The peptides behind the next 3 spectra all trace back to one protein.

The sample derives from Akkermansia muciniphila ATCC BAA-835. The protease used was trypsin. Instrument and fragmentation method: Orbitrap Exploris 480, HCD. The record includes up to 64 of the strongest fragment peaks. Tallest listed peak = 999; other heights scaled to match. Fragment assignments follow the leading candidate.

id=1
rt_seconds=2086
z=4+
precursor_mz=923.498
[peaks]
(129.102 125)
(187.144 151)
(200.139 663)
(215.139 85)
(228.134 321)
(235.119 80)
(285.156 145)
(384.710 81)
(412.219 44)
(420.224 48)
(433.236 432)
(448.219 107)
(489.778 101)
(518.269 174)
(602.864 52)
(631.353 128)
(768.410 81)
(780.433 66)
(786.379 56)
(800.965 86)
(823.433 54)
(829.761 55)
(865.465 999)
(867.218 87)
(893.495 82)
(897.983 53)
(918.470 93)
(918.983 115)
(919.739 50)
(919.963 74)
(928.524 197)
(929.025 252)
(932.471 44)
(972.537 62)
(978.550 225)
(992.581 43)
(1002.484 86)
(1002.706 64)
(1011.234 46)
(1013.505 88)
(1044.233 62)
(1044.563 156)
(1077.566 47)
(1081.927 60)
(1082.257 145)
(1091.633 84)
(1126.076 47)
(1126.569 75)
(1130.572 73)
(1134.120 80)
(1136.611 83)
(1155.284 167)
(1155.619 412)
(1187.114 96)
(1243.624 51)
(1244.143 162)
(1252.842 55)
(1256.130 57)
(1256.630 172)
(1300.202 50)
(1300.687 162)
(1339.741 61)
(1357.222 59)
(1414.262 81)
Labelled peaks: 518.269 [y5], 631.353 [y6], 768.410 [y7], 384.710 [y7^2], 865.465 [y8], 433.236 [y8^2], 978.550 [y9], 489.778 [y9^2], 1091.633 [y10], 602.864 [y11^2], 800.965 [y15^2], 928.524 [y18^2], 992.581 [y19^2], 1134.120 [y22^2], 1339.741 [y26^2], 893.495 [y26^3], 1044.233 [y30^3], 1081.927 [y31^3], 1155.284 [y33^3], 228.134 [b2], 285.156 [b3], 448.219 [b4], 1013.505 [b9], 918.470 [b17^2], 1244.143 [b24^2], 829.761 [b24^3], 1300.687 [b25^2], 1357.222 [b26^2], 200.139 [a2], 420.224 [a4], 187.144 [int LT-CO], 215.139 [int LT], 235.119 [int HP], 412.219 [int PKDA], 929.025 [y18^2+i], 1044.563 [y30^3+i], 1082.257 [y31^3+i], 1155.619 [y33^3+i]
Peptide: NIGYLTDVHPKDAPGEKPSAPIADLILPHLGANTR
Estimated probability: 0.99
Not ruled out: none

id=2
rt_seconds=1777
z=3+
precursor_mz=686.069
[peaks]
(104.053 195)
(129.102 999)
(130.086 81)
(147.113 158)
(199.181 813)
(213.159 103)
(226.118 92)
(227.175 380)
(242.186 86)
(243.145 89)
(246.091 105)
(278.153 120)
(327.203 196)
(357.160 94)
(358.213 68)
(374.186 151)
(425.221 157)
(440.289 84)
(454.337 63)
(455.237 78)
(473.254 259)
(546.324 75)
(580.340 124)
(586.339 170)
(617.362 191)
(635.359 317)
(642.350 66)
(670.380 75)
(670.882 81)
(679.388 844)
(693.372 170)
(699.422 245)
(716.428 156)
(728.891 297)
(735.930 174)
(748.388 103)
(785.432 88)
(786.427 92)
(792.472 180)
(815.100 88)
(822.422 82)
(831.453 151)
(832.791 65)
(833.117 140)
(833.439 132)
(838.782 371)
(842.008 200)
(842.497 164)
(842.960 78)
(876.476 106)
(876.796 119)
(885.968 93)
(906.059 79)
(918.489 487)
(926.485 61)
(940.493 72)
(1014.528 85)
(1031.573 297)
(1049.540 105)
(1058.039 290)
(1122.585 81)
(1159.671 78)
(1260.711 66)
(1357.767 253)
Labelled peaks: 147.113 [y1], 546.324 [y5], 617.362 [y6], 716.428 [y7], 831.453 [y8], 918.489 [y9], 1031.573 [y10], 1159.671 [y11], 580.340 [y11^2], 1260.711 [y12], 1357.767 [y13], 679.388 [y13^2], 735.930 [y14^2], 792.472 [y15^2], 842.008 [y16^2], 906.059 [y17^2], 246.091 [b2], 374.186 [b3], 473.254 [b4], 586.339 [b5], 699.422 [b6], 670.882 [b12^2], 129.102 [y1-H2O], 130.086 [y1-NH3], 242.186 [y2-H2O], 670.380 [y13-H2O^2], 357.160 [b3-NH3], 199.181 [int LI-CO], 213.159 [int VL], 227.175 [int LI], 243.145 [int NK], 327.203 [int PTK], 440.289 [int IPTK], 454.337 [int KVLI], 642.350 [int PTKLSD], 104.053 [immonium M]
Peptide: MNKVLIPTKLSDVAANTLK
Estimated probability: 0.99
Not ruled out: none

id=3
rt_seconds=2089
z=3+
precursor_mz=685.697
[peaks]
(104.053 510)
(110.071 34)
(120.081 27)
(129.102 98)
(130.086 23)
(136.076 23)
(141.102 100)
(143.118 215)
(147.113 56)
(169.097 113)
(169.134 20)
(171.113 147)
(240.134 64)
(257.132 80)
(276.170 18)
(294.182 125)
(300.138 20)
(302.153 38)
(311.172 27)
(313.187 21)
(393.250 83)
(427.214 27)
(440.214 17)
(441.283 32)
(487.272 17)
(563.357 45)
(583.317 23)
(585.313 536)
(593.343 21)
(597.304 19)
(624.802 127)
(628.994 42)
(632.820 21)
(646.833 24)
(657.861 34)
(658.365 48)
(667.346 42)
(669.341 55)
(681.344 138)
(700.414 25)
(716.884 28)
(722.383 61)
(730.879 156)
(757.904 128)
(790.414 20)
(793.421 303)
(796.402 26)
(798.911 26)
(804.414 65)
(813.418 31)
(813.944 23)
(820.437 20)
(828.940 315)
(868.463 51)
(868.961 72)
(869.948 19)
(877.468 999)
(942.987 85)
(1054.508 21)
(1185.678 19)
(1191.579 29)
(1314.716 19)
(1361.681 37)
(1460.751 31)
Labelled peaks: 147.113 [y1], 294.182 [y2], 393.250 [y3], 563.357 [y5], 700.414 [y6], 1185.678 [y10], 593.343 [y10^2], 1314.716 [y11], 657.861 [y11^2], 722.383 [y12^2], 757.904 [y13^2], 793.421 [y14^2], 828.940 [y15^2], 877.468 [y16^2], 585.313 [y16^3], 942.987 [y17^2], 628.994 [y17^3], 171.113 [b2], 302.153 [b3], 129.102 [y1-H2O], 130.086 [y1-NH3], 276.170 [y2-H2O], 868.463 [y16-H2O^2], 868.961 [y16-NH3^2], 143.118 [a2], 141.102 [int PA-CO], 169.097 [int PA], 240.134 [int PAA], 300.138 [int MPA], 311.172 [int PAAA], 440.214 [int PAAAE], 104.053 [immonium M], 110.071 [immonium H], 120.081 [immonium F], 658.365 [y11^2+i]
Peptide: GLMPAAAEESLREHGIVFK
Estimated probability: 0.99
Not ruled out: none

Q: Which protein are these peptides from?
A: D-3-phosphoglycerate dehydrogenase (Amuc_0705, B2UQ07).

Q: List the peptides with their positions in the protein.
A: MNKVLIPTKLSDVAANTLK (1-19), NIGYLTDVHPKDAPGEKPSAPIADLILPHLGANTR (248-282), GLMPAAAEESLREHGIVFK (374-392).

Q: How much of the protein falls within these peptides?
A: Covered residues: 73/523 (14%).